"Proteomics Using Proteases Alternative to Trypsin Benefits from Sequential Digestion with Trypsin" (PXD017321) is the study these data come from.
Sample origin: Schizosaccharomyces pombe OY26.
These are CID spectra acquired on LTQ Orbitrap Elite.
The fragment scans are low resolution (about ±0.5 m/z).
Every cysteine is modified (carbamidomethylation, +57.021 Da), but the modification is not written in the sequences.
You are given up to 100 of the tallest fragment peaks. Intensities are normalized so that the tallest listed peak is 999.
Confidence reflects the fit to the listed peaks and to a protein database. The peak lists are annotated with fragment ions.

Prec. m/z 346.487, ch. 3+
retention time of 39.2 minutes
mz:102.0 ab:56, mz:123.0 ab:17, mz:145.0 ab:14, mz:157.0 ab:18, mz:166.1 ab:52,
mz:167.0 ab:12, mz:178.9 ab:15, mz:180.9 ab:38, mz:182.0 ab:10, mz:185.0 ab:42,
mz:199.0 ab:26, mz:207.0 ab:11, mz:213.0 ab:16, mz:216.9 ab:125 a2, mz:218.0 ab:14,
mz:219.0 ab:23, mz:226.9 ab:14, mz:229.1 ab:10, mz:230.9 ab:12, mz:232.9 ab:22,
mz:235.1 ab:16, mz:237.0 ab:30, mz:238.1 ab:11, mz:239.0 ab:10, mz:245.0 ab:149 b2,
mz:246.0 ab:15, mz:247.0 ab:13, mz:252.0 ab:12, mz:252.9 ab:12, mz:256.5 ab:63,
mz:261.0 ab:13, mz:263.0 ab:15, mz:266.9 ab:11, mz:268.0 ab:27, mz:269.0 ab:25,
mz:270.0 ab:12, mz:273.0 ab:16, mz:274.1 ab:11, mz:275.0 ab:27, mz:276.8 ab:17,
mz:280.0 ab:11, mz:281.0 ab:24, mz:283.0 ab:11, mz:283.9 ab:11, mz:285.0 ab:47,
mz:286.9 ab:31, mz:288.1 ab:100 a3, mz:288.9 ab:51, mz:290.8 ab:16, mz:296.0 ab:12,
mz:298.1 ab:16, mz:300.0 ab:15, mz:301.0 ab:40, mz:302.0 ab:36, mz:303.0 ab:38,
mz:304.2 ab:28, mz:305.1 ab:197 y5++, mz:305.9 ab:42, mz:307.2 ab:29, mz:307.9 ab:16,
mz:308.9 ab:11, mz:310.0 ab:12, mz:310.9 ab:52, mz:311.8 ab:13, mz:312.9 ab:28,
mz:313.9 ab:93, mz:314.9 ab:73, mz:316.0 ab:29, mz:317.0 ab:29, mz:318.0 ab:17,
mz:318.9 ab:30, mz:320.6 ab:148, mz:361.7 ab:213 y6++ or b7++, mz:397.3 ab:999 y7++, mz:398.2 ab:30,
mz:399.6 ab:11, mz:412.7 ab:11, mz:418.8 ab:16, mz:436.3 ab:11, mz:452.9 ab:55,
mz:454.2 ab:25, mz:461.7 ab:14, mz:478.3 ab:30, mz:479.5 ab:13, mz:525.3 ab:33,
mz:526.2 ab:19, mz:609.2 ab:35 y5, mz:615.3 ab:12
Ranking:
* DEALGVHHC, high, 99%
PTMs: only the fixed ones
Elemental formula: C42H64N14O15S
Explained intensity: 47%
Cleavages seen: 2 of 8
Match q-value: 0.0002
Species: Schizosaccharomyces pombe
Order taken from the database: D1-E2, A3-L4, G5-C9